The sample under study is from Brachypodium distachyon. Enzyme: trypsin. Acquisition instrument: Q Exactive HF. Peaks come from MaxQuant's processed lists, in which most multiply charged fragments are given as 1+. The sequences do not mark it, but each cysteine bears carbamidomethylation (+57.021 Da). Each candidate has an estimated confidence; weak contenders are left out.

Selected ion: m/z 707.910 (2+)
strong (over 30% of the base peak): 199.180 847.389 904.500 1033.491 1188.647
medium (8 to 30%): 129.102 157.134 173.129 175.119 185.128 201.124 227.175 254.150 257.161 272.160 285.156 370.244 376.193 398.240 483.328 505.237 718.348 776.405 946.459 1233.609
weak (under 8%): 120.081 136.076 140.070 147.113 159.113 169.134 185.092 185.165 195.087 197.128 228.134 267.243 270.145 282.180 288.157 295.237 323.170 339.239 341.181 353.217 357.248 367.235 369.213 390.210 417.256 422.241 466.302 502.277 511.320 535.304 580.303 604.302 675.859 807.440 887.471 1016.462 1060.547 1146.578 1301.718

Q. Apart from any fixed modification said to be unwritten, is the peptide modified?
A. Modifications to report: none.

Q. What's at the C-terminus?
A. Lysine [K].

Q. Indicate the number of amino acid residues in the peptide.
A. The peptide has 15 residues.

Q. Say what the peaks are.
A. 147.113 y_1 +K, 417.256 y_4 +GGR, 807.440 y_8, 904.500 y_9 +P, 1188.647 y_13, 1301.718 y_14 +I, 227.175 b_2 +II, 398.240 b_5 +GGG, 511.320 b_6 +L, 129.102 y_1-H2O, 887.471 y_9-NH3, 199.180 a_2, 370.244 a_5, 483.328 a_6, 228.134 int(IGG), 254.150 int(PVG), 285.156 int(IGGG), 367.235 int(GLPV), 136.076 immonium Y

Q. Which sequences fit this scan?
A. IIGGGLPVGAYGGRK - 0.99

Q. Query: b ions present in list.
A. b2, b5 and b6.